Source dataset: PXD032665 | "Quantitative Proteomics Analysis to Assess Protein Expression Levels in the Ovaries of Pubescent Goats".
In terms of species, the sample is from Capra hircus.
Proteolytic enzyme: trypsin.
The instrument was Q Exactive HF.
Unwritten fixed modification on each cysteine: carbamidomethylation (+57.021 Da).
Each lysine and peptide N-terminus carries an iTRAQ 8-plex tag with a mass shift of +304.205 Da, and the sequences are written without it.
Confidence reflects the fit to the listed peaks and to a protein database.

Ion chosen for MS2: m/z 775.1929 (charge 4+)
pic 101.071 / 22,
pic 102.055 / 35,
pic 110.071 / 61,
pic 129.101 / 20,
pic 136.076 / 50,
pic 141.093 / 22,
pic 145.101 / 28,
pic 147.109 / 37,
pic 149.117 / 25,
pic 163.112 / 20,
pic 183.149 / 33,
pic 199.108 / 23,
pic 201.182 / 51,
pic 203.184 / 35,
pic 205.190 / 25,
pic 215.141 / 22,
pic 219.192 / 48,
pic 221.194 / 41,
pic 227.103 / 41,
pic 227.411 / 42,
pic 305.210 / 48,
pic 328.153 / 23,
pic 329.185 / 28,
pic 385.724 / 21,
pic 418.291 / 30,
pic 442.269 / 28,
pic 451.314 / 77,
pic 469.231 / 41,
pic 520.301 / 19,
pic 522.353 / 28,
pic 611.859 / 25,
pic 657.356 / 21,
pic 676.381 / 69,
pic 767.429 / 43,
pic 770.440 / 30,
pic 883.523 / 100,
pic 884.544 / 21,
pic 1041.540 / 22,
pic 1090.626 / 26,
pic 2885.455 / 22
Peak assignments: y1 at 451.314 | y2 at 522.353 | y7 at 1090.626 | b2 at 520.301 | b3 at 657.356 | b3++ at 329.185 | b4 at 770.440 | b4++ at 385.724 | b5 at 883.523 | b5++ at 442.269 | b8++ at 611.859 | b9++ at 676.381 | b11-H2O++ at 767.429 | PE-CO internal at 199.108 | PE internal at 227.103 | immonium Q at 101.071 | immonium E at 102.055 | immonium H at 110.071 | whole tag at 305.210
Leading candidate: SQHIIPLEEVTLETLPETLQAK [highly likely]
Mods: only the fixed ones; Formula: C125[13C]14H233N33[15N]2O43; Calculated monoisotopic mass: 3096.7532 Da; Share of listed intensity explained: 53%; Bonds covered: 9 of 21; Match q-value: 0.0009; Residues the ladder does not order: S1-Q2, P6-E8, V10-L15, P16-Q20